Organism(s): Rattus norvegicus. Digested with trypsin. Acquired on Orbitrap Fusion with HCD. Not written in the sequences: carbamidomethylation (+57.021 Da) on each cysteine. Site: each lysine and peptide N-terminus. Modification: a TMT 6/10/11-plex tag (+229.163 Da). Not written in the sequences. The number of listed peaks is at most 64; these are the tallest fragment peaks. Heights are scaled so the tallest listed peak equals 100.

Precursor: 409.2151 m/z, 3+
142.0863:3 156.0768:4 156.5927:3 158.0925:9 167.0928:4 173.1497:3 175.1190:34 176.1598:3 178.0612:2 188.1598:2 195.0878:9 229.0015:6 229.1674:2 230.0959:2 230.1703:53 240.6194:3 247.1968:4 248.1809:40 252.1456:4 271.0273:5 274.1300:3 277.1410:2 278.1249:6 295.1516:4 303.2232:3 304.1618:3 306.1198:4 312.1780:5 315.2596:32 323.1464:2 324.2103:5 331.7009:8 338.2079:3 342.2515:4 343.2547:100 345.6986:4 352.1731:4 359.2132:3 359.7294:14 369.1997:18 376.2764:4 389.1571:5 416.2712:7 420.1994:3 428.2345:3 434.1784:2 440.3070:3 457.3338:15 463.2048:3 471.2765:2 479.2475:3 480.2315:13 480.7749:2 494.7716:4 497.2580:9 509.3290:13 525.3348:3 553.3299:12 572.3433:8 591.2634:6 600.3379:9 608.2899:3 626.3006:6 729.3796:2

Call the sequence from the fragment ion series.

The precursor sits at m/z 409.2151 with charge 3+, so the neutral mass is 1224.623 Da.

Series: y; read from: C-terminus; start: water plus a proton (19.018):
y1 175.1190: +156.1012 = R
y2 312.1780: +137.0590 = H
y3 369.1997: +57.0217 = G
y4 497.2580: +128.0583 = Q
y5 626.3006: +129.0426 = E
Step from the last y ion to MH+: 599.33 = a gap, not read here

Starting from a proton (1.007), the b series reads from the N-terminus:
b1 343.2547: +342.2474 = L/I with the terminal +229.16
b2 440.3070: +97.0523 = P
b3 600.3379: +160.0309 = C(+57.02)
b4 729.3796: +129.0417 = E

The match is the peptide LPCEQGHR. Its calculated mass is 1224.624 Da. Telling L from I takes more than these masses.

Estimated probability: 0.99
Ion assignments: 175.1190 is y1, 312.1780 is y2, 156.5927 is y2(2+), 369.1997 is y3, 497.2580 is y4, 626.3006 is y5, 343.2547 is b1, 440.3070 is b2, 600.3379 is b3, 729.3796 is b4, 158.0925 is y1-17, 295.1516 is y2-17, 352.1731 is y3-17, 479.2475 is y4-18, 480.2315 is y4-17, 240.6194 is y4-17(2+), 608.2899 is y5-18, 315.2596 is a1, 572.3433 is a3, 167.0928 is int. GH-28, 195.0878 is int. GH, 323.1464 is int. QGH, 230.1703 is cleaved tag